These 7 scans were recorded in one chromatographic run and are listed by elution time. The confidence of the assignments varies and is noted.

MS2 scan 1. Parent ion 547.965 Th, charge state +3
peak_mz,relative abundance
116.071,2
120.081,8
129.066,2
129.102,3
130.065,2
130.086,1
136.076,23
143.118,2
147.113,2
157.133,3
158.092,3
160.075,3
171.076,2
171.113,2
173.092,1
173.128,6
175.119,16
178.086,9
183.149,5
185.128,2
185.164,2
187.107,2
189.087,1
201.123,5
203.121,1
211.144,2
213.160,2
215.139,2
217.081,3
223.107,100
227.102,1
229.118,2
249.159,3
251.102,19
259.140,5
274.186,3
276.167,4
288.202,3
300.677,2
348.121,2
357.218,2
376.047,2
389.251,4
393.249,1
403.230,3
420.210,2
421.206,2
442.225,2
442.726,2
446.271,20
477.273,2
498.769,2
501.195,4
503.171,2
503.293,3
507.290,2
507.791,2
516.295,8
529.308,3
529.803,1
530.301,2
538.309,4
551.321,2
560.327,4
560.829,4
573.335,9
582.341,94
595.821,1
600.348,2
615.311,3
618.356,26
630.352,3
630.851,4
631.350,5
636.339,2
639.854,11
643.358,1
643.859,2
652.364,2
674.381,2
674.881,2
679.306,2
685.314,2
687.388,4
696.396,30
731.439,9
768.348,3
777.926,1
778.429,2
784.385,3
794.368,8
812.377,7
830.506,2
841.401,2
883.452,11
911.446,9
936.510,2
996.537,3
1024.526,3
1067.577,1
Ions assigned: 175.12 -> y(1) +R; 276.17 -> y(2) +T; 389.25 -> y(3) +I; 446.27 -> y(4) +G; 618.36 -> y(6) +AT; 731.44 -> y(7) +L; 830.51 -> y(8) +V; 639.85 -> y(12) 2+; 696.40 -> y(13) 2+ +L; 777.93 -> y(14) 2+ +Y; 251.10 -> b(2) +SY; 501.20 -> b(4) +LD(na); 812.38 -> b(7) +PLT; 911.45 -> b(8) +V; 1024.53 -> b(9) +L; 158.09 -> y(1)-NH3; 259.14 -> y(2)-NH3; 529.31 -> y(5)-H2O; 600.35 -> y(6)-H2O; 300.68 -> y(6)-H2O 2+; 357.22 -> y(7)-H2O 2+; 630.85 -> y(12)-H2O 2+; 687.39 -> y(13)-H2O 2+; 794.37 -> b(7)-H2O; 223.11 -> a(2); 784.39 -> a(7); 883.45 -> a(8); 996.54 -> a(9); 143.12 -> internal-GI-CO; 157.13 -> internal-LA-CO; 171.11 -> internal-GI; 173.09 -> internal-AT; 173.13 -> internal-TV-CO; 183.15 -> internal-PL-CO; 185.13 -> internal-LA; 185.16 -> internal-VL-CO; 201.12 -> internal-TV; 211.14 -> internal-PL; 213.16 -> internal-VL; 215.14 -> internal-LT; 136.08 -> immonium Y; 631.35 -> y(12)-H2O 2+ isotope; 778.43 -> y(14) 2+ isotope
Sequences that fit:
1. SYLDPLTVLATGITR, carrying a sodium ion in place of a proton (+21.982 Da) at an undetermined site (90%)

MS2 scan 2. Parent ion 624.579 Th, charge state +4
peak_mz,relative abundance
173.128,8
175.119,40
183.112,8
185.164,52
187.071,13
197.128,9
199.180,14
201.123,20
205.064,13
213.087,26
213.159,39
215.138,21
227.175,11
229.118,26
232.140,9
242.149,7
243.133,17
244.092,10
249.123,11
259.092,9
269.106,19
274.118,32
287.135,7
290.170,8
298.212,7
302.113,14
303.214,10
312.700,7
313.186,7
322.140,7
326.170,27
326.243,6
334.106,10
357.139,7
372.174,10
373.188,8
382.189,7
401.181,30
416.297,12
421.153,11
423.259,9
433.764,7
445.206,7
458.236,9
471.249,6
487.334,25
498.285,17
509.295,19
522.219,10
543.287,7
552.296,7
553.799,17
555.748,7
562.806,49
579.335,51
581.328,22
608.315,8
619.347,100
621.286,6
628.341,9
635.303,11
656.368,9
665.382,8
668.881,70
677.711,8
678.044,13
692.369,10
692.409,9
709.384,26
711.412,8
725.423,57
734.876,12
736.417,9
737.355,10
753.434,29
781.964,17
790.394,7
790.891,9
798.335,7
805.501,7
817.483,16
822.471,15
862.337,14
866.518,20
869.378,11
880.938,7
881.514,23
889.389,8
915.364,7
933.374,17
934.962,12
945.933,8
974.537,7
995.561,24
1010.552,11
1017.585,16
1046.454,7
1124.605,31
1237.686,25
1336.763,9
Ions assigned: 175.12 -> y(1) +R; 303.21 -> y(2) +K; 416.30 -> y(3) +L; 487.33 -> y(4) +A; 312.70 -> y(5) 2+ +H; 753.43 -> y(6) +E; 866.52 -> y(7) +L; 433.76 -> y(7) 2+; 995.56 -> y(8) +E; 498.29 -> y(8) 2+; 1124.61 -> y(9) +E; 562.81 -> y(9) 2+; 1237.69 -> y(10) +L; 619.35 -> y(10) 2+; 1336.76 -> y(11) +V; 668.88 -> y(11) 2+; 725.42 -> y(12) 2+ +L; 781.96 -> y(13) 2+ +I; 817.48 -> y(14) 2+ +A; 881.51 -> y(16) 2+ +GA; 974.54 -> y(18) 2+ +GE; 302.11 -> b(3) +N(-nh3)GF; 401.18 -> b(4) +V; 862.34 -> b(9); 933.37 -> b(10) +A; 1046.45 -> b(11) +I; 553.80 -> y(9)-H2O 2+; 798.34 -> b(9)-CH4SO; 869.38 -> b(10)-CH4SO; 915.36 -> b(10)-H2O; 274.12 -> a(3); 373.19 -> a(4); 185.16 -> internal-LV-CO; 187.07 -> internal-GE; 199.18 -> internal-IL-CO; 205.06 -> internal-M(ox)G; 213.16 -> internal-LV; 215.14 -> internal-LE-CO; 227.18 -> internal-IL; 243.13 -> internal-LE; 244.09 -> internal-GEG; 259.09 -> internal-EE; 298.21 -> internal-AIL; 313.19 -> internal-GAAI; 326.24 -> internal-ILV; 334.11 -> internal-M(ox)GE; 372.17 -> internal-LEE
Sequences that fit:
1. N(-nh3)GFVM(ox)GEGAAILVLEELEHALKR (70%)

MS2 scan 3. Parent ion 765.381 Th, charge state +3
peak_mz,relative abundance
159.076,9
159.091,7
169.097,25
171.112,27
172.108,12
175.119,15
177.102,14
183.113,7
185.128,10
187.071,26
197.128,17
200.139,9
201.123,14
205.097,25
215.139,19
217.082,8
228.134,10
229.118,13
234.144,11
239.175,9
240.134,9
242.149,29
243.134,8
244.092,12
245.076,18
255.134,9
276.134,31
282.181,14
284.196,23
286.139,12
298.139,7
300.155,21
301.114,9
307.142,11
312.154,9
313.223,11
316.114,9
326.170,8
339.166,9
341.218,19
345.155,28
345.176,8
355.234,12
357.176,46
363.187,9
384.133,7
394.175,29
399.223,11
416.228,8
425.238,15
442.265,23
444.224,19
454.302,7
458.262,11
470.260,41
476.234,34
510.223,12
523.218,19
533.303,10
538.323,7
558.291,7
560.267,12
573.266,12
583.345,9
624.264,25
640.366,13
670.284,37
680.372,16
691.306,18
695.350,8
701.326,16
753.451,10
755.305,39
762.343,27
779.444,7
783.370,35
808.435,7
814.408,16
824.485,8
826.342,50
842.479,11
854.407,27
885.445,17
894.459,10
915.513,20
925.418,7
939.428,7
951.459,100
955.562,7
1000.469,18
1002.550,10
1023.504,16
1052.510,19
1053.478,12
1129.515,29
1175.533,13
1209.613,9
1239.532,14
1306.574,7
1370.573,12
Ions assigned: 234.14 -> y(2) +SK; 363.19 -> y(3) +E; 510.22 -> y(4) +M(ox); 624.26 -> y(5) +N; 755.31 -> y(6) +M; 826.34 -> y(7) +A; 939.43 -> y(8) +L; 1053.48 -> y(9) +N; 1239.53 -> y(11) +GE; 1370.57 -> y(12) +M; 187.07 -> b(2) +AD; 300.16 -> b(3) +I; 357.18 -> b(4) +G; 470.26 -> b(5) +L; 583.35 -> b(6) +I; 640.37 -> b(7) +G; 753.45 -> b(8) +L; 824.49 -> b(9) +A; 345.18 -> y(3)-H2O; 560.27 -> y(5)-CH4SO; 691.31 -> y(6)-CH4SO; 762.34 -> y(7)-CH4SO; 1175.53 -> y(11)-CH4SO; 1306.57 -> y(12)-CH4SO; 339.17 -> b(4)-H2O; 159.08 -> a(2); 442.27 -> a(5); 242.15 -> internal-GLA; 284.20 -> internal-IGL; 286.14 -> internal-DIG; 301.11 -> internal-GEN; 341.22 -> internal-GLIG; 355.23 -> internal-IGLA; 399.22 -> internal-DIGL
Sequences that fit:
1. ADIGLIGLAVMGENLAMNM(ox)ESK at M+1 (99%)

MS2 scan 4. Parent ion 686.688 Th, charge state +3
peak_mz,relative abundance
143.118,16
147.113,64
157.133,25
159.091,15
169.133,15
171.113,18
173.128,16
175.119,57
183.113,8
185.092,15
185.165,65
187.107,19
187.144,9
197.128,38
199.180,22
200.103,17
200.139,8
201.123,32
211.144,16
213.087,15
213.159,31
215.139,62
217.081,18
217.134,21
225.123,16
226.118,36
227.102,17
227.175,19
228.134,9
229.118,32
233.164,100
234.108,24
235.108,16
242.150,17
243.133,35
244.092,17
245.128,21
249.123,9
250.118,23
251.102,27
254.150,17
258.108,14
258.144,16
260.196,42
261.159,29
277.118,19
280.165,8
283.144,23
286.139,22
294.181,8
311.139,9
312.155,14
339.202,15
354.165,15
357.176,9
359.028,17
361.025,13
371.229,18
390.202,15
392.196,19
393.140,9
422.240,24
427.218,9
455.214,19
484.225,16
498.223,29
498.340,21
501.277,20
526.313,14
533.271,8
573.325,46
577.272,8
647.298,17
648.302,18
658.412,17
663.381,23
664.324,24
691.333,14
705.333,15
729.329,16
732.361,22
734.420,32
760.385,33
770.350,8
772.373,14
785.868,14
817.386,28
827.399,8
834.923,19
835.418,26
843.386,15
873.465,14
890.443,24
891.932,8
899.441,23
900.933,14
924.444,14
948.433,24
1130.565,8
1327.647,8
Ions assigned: no ion series assigned
Sequences that fit: not identified

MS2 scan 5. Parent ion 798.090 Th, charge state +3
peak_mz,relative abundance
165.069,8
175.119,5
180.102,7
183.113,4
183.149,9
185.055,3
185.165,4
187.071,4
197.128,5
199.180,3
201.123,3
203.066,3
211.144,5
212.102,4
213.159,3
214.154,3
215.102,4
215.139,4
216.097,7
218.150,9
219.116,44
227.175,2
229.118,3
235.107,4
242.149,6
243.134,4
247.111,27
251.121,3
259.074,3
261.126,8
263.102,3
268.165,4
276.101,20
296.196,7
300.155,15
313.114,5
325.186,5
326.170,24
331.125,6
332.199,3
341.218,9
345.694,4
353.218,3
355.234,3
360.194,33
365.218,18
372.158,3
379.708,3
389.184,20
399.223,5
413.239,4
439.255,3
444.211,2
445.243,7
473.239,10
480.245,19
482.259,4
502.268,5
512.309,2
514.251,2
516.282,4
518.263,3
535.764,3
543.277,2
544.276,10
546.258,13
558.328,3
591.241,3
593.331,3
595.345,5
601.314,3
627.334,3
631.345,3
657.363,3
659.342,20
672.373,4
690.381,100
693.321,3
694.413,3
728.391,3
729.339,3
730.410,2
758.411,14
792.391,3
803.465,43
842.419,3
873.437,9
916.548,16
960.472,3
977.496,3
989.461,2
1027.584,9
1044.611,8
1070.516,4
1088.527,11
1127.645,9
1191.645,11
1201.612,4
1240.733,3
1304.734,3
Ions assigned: 218.15 -> y(2) +AK; 365.22 -> y(3) +F; 183.11 -> y(3) 2+; 480.25 -> y(4) +D; 593.33 -> y(5) +I; 690.38 -> y(6) +P; 345.69 -> y(6) 2+; 803.47 -> y(7) +L; 916.55 -> y(8) +L; 1044.61 -> y(9) +Q; 247.11 -> b(2) +M(ox)V; 360.19 -> b(3) +I; 546.26 -> b(5) +GE; 659.34 -> b(6) +L; 201.12 -> y(2)-NH3; 672.37 -> y(6)-H2O; 1027.58 -> y(9)-NH3; 296.20 -> b(3)-CH4SO; 353.22 -> b(4)-CH4SO; 482.26 -> b(5)-CH4SO; 595.35 -> b(6)-CH4SO; 219.12 -> a(2); 332.20 -> a(3); 518.26 -> a(5); 631.35 -> a(6); 183.15 -> internal-LP-CO; 185.06 -> internal-DS-H2O; 185.17 -> internal-VI-CO; 187.07 -> internal-GE; 199.18 -> internal-LI-CO; 203.07 -> internal-DS; 211.14 -> internal-LP; 213.16 -> internal-VI; 214.15 -> internal-QL-CO; 215.14 -> internal-EL-CO; 227.18 -> internal-LI; 229.12 -> internal-ID; 235.11 -> internal-DF-CO; 242.15 -> internal-QL; 243.13 -> internal-EL; 263.10 -> internal-DF; 300.16 -> internal-IGE; 326.17 -> internal-PID; 355.23 -> internal-QLL; 399.22 -> internal-VIGE; 413.24 -> internal-IGEL; 439.26 -> internal-LPID; 473.24 -> internal-PIDF; 544.28 -> internal-PIDFA
Sequences that fit:
1. M(ox)VIGELIDSQ(deam)IMQLLPIDFAK at M+1 (80%)
2. M(ox)VIGELIDSQIMQLLPIDFAK at M+2 (10%)
The 1 Da shift has two readings: isotope or deamidation.

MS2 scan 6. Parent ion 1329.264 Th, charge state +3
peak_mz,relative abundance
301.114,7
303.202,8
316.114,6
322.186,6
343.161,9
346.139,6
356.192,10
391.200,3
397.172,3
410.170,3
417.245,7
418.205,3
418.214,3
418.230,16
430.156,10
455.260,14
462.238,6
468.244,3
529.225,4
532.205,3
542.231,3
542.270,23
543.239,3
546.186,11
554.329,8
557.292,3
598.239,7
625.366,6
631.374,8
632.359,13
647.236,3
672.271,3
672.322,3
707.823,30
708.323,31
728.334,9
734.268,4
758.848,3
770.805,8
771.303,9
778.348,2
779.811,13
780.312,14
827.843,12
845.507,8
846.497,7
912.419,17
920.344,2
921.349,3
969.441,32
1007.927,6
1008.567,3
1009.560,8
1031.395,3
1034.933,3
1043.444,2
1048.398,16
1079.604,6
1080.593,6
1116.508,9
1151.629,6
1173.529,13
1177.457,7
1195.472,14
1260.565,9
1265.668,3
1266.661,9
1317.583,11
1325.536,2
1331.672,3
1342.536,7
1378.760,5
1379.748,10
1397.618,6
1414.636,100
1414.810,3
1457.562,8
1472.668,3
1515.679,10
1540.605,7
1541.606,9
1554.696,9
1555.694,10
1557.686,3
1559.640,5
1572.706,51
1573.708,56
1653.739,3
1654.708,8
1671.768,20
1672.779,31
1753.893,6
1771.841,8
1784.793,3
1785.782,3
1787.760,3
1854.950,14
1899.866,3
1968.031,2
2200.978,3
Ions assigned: 322.19 -> y(2) +FR; 542.27 -> y(4) +GY; 728.33 -> y(6) +GE; 912.42 -> y(8) +PS; 969.44 -> y(9) +G; 1116.51 -> y(10) +F; 1173.53 -> y(11) +G; 1260.57 -> y(12) +S; 1317.58 -> y(13) +G; 1414.64 -> y(14) +P; 707.82 -> y(14) 2+; 1515.68 -> y(15) +T; 1572.71 -> y(16) +G; 1671.77 -> y(17) +V; 1899.87 -> y(19) +EV; 532.21 -> b(5); 647.24 -> b(6) +D; 734.27 -> b(7) +S; 920.34 -> b(8) +W; 1048.40 -> b(9) +Q; 1195.47 -> b(10) +F; 1342.54 -> b(11) +F; 1457.56 -> b(12) +D; 1784.79 -> b(15) +TLL; 1397.62 -> y(14)-NH3; 1554.70 -> y(16)-H2O; 1555.69 -> y(16)-NH3; 778.35 -> y(16)-NH3 2+; 1177.46 -> b(10)-H2O; 1540.61 -> b(13)-H2O; 301.11 -> internal-NDA; 316.11 -> internal-DAE; 343.16 -> internal-LND; 410.17 -> internal-FFD; 430.16 -> internal-NDAE; 546.19 -> internal-PEGM(ox)D; 708.32 -> y(14) 2+ isotope; 921.35 -> b(8) isotope; 1541.61 -> b(13)-H2O isotope; 1573.71 -> y(16) isotope; 1672.78 -> y(17) isotope; 1785.78 -> b(15) isotope
Sequences that fit:
1. TPEGM(ox)DSWQFFDTLLNDAEVVGTPGSGFGPSGEGYFR at M+2 (75%)
2. TPEGM(ox)DSWQFFDTLLN(deam)DAEVVGTPGSGFGPSGEGYFR at M+1 (25%)
The 1 Da shift has two readings: isotope or deamidation.

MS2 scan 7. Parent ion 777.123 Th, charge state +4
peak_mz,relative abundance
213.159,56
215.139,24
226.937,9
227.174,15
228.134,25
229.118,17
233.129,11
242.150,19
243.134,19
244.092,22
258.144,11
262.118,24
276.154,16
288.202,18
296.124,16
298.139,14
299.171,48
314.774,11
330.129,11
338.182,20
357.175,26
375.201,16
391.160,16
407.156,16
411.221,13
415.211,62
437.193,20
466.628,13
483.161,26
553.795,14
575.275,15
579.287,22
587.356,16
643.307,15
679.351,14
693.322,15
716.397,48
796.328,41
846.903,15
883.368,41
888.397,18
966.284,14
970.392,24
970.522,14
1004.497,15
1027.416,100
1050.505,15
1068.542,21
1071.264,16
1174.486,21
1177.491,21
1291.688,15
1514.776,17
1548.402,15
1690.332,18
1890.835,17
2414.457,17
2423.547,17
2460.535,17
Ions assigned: 276.15 -> y(2) +EK; 796.33 -> y(6); 883.37 -> y(7) +S; 970.39 -> y(8) +S; 1027.42 -> y(9) +G; 1174.49 -> y(10) +F; 213.16 -> b(2) +VL; 587.36 -> b(5) +FNI; 716.40 -> b(6) +E; 258.14 -> y(2)-H2O; 299.17 -> internal-LNA; 357.18 -> internal-NIE; 375.20 -> internal-LFN; 391.16 -> internal-QDF
Sequences that fit:
1. VLFNIEPESVLNALQDFFGSSC(cam)C(cam)SLEK at M+2 (45%)
2. VLFNIEPESVLN(deam)ALQDFFGSSC(cam)C(cam)SLEK at M+1 (35%)
3. VLFNIEPESVLNALQ(deam)DFFGSSC(cam)C(cam)SLEK at M+1 (10%)
The 1 Da shift has two readings: isotope or deamidation.

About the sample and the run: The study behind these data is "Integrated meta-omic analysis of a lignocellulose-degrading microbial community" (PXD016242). Sample details: organism: SEM1b microbial consortium (Ruminiclostridium thermocellum, Coprothermobacter proteolyticus, Methanothermobacter thermautotrophicus and others); material: cells from culture; medium: spruce cellulose medium; time: 18 h. Proteins were cut into peptides with trypsin. Instrument used: Q Exactive. Fragmentation used: HCD.